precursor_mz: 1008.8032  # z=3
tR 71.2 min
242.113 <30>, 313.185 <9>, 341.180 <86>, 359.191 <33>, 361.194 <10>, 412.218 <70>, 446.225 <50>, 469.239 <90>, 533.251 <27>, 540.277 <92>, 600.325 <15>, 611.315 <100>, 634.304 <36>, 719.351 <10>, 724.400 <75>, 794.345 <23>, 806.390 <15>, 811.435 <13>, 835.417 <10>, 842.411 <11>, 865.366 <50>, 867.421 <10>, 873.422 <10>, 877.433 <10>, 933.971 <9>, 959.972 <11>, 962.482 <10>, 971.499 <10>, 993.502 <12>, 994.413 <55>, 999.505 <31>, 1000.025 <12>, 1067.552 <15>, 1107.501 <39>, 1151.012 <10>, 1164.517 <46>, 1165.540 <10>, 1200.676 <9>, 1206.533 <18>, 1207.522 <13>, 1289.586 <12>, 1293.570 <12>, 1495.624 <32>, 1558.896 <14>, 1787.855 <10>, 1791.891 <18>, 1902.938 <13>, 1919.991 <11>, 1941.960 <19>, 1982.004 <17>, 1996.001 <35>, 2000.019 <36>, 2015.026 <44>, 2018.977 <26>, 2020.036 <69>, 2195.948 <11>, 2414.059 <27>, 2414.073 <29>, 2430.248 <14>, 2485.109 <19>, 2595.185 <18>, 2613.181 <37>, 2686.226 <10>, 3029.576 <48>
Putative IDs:
- [+42.0106]-AQVAGAALSQAGWYLSDEGIEAC[+57.0215]TSSPDK | 0.99
Monoisotopic mass: 3023.3818 Da
Precursor mass error: +2.0 ppm
Share of listed intensity explained: 64%
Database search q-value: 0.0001
Protein match: Isoform 3 of Tudor domain-containing protein 3 (TDRD3, Q9H7E2-3)
Species: Homo sapiens
Precursor neutral mass: 3023.388 Da
Ion assignments: 359.191: y3, 446.225: y4, 533.251: y5, 634.304: y6, 794.345: y7, 865.366: y8, 994.413: y9, 1107.501: y10, 1164.517: y11, 1293.570: y12, 1495.624: y14, 1151.012: y21(2+), 2414.073: y22, 1207.522: y22(2+), 2485.109: y23, 2613.181: y25, 242.113: b2, 341.180: b3, 412.218: b4, 469.239: b5, 540.277: b6, 611.315: b7, 724.400: b8, 811.435: b9, 1067.552: b12, 2195.948: y20-18, 2595.185: y25-18, 993.502: b11-17, 313.185: a3

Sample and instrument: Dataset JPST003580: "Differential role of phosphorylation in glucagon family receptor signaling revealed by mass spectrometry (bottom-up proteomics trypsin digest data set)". Sample source (organism): Homo sapiens. The proteins had been digested by trypsin.